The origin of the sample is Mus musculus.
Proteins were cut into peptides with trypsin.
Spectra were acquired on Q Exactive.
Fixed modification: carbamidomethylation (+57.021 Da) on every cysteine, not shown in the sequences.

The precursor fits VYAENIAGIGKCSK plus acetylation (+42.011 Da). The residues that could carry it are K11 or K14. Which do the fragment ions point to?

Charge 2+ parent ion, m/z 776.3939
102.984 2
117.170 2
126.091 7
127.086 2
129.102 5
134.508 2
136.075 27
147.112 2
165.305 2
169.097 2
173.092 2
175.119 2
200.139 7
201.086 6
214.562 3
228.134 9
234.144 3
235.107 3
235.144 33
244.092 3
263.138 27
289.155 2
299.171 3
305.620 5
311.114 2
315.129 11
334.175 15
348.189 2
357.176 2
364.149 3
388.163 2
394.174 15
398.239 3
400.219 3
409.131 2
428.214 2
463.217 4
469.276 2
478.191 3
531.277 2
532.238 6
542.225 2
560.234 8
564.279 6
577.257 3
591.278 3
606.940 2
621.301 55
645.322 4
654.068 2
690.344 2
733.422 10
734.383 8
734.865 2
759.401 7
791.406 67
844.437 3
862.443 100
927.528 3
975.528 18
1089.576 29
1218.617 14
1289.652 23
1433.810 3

Ion(s) y1 at 147.112, y2 at 234.144 and y3 at 394.174: match for K11, no match for K14. The modified site is K11, giving VYAENIAGIGK[Acetyl]CSK.

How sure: very high
Peak annotations:
126.091 → imm(K(ac)-NH3)
129.102 → y1-H2O
136.075 → imm(Y)
147.112 → y1
173.092 → AE-CO internal
200.139 → NI-CO internal
201.086 → AE internal
228.134 → NI internal
234.144 → y2
235.107 → YA internal
235.144 → a2
244.092 → EN internal
263.138 → b2
299.171 → NIA internal
315.129 → AEN internal
334.175 → b3
357.176 → ENI internal
364.149 → YAE internal
388.163 → GK[Acetyl]C internal
394.174 → y3
398.239 → GIGK[Acetyl] internal
428.214 → AENI internal
463.217 → b4
478.191 → YAEN internal
560.234 → b5-NH3
564.279 → y4
577.257 → b5
621.301 → y5
645.322 → y12++
690.344 → b6
734.383 → y6
791.406 → y7
844.437 → y8-H2O
862.443 → y8
975.528 → y9
1089.576 → y10
1218.617 → y11
1289.652 → y12